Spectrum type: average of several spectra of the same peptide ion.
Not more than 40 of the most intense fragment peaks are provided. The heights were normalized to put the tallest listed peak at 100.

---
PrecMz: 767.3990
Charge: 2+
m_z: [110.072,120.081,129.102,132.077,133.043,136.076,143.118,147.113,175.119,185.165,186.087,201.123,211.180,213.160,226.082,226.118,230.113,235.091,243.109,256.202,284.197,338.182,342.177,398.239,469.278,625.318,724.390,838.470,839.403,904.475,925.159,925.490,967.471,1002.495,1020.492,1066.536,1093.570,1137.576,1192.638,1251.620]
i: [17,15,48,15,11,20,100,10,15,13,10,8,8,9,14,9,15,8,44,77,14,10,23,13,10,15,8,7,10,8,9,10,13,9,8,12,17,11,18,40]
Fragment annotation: 147.113 y1; 243.109 b2; 342.177 b3; 129.102 y1-H2O; 226.082 b2-NH3; 120.081 imm. F
Rank 1: NQVVGTINFQ(deam)LDGK
Confidence: 0.65
Not ruled out: NQVVGTIN(deam)FQLDGK - 0.20
Source protein: D-alanyl-D-alanine carboxypeptidase DacA (dacA, P0AEB2)

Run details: The specimen is from Escherichia coli. Peptide fragmentation: HCD.